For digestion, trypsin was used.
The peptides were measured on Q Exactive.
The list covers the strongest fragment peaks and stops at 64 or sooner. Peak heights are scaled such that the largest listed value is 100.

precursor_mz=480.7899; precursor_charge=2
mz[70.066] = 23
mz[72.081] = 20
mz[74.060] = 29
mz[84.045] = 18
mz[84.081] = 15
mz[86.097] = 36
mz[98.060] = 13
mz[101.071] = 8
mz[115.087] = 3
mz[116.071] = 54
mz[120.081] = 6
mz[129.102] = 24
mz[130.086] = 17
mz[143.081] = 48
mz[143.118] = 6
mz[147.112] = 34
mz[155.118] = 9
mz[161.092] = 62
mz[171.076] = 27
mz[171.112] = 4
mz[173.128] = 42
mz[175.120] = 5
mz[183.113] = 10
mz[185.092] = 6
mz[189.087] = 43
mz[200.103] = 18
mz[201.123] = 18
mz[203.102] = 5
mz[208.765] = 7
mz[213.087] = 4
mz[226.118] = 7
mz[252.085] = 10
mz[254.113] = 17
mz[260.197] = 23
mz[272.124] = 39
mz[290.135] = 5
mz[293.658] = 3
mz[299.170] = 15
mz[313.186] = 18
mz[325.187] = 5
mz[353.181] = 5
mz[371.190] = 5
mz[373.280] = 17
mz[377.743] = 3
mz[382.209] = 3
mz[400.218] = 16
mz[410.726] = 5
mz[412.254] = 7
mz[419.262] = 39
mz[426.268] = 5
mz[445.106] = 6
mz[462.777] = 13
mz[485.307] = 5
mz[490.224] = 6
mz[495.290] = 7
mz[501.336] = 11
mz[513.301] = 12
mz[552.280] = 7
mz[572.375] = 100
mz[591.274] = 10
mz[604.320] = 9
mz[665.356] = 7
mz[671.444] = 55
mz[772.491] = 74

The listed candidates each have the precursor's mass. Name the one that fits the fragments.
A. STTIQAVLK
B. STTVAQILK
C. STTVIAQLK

STTVAQILK, choice B.

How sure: almost certain, 99%
Matched peaks:
Imm-V: 72.081
Imm-T: 74.060
Imm-Q-17: 84.045
Imm-K-17: 84.081
Imm-L/I: 86.097
Imm-Q: 101.071
y1-18: 129.102
y1-17: 130.086
internal-VA-28: 143.118
y1: 147.112
a2: 161.092
b2-18: 171.076
internal-VA: 171.112
internal-TV-28: 173.128
internal-TV-18: 183.113
internal-TT-18: 185.092
b2: 189.087
internal-AQ: 200.103
internal-TV: 201.123
internal-TT: 203.102
y2: 260.197
b3-18: 272.124
b3: 290.135
internal-VAQ: 299.170
internal-AQI: 313.186
b4-18: 371.190
y3: 373.280
y7-18^2+: 377.743
internal-TVAQ: 400.218
internal-VAQI: 412.254
internal-AQIL: 426.268
y4: 501.336
y5: 572.375
y6: 671.444
y7: 772.491